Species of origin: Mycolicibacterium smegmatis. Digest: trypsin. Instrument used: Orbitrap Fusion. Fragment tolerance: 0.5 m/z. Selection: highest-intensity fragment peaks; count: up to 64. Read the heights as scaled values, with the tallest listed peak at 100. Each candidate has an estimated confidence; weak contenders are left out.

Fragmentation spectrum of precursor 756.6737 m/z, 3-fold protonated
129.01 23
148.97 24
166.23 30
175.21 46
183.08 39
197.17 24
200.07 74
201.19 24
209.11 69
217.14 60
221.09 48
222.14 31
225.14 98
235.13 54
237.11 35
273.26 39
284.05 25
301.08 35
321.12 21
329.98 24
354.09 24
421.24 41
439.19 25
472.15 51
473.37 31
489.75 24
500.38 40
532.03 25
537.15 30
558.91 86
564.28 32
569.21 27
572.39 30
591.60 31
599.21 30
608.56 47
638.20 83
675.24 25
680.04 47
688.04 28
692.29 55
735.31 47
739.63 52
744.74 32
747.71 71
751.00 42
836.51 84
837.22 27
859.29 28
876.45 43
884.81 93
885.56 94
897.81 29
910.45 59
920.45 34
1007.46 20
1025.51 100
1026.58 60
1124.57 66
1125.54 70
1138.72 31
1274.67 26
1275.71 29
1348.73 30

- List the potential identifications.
  1. AQYHPHADSHVDTEENVYR	0.99

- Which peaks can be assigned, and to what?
    1025.51 y8
  884.81 y15²⁺
  836.51 y14²⁺
  200.07 b2
  1124.57 y9
  1026.58 y8 M+1
  910.45 y7
  680.04 b12²⁺
  175.21 y1
  751.00 precursor-H2O³⁺
  421.24 y10³⁺
  500.38 b4
  183.08 b2-NH3
  920.45 b8
  1348.73 y11
  859.29 b15²⁺
  675.24 y11²⁺
  321.12 y2-NH3
  1007.46 b9